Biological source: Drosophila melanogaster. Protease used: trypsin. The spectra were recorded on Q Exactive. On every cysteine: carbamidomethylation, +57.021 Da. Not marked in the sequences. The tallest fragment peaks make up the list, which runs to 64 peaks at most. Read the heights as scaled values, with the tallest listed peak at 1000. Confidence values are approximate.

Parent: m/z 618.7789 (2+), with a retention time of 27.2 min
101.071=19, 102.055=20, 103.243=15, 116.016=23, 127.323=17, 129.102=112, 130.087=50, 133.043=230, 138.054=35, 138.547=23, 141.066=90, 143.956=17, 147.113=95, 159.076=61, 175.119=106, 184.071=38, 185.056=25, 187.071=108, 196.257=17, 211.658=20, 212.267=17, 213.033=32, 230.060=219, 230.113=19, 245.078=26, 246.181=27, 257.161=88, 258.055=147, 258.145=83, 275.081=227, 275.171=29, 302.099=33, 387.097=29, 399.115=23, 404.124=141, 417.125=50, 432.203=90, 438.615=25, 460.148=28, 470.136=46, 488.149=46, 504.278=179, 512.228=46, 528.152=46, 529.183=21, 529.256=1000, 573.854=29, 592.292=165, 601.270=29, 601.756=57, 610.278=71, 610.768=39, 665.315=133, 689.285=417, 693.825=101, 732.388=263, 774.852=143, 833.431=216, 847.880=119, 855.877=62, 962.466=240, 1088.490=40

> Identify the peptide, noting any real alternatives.
CNETLDTQQK
Conf.: near certain, 99%

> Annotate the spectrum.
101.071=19 Q immonium, 102.055=20 E immonium, 103.243=15 none, 116.016=23 none, 127.323=17 none, 129.102=112 y1-H2O+, 130.087=50 y1-NH3+, 133.043=230 a1+, 138.054=35 none, 138.547=23 none, 141.066=90 none, 143.956=17 none, 147.113=95 y1+, 159.076=61 none, 175.119=106 none, 184.071=38 none, 185.056=25 none, 187.071=108 none, 196.257=17 none, 211.658=20 none, 212.267=17 none, 213.033=32 none, 230.060=219 none, 230.113=19 none, 245.078=26 none, 246.181=27 none, 257.161=88 y2-H2O+, 258.055=147 b2-NH3+, 258.145=83 y2-NH3+, 275.081=227 b2+, 275.171=29 y2+, 302.099=33 none, 387.097=29 b3-NH3+, 399.115=23 none, 404.124=141 b3+, 417.125=50 none, 432.203=90 none, 438.615=25 none, 460.148=28 none, 470.136=46 none, 488.149=46 b4-NH3+, 504.278=179 y4+, 512.228=46 none, 528.152=46 none, 529.183=21 none, 529.256=1000 none, 573.854=29 none, 592.292=165 none, 601.270=29 none, 601.756=57 none, 610.278=71 none, 610.768=39 none, 665.315=133 none, 689.285=417 none, 693.825=101 none, 732.388=263 y6+, 774.852=143 none, 833.431=216 y7+, 847.880=119 none, 855.877=62 none, 962.466=240 none, 1088.490=40 none
Probably co-isolated: ADDDECPPCR/2 at m/z 617.73, with 175.119 -> y1+ | 187.071 -> b2+ | 302.099 -> b3+ | 417.125 -> b4+ | 432.203 -> y3+ | 529.256 -> y4+ | 689.285 -> y5+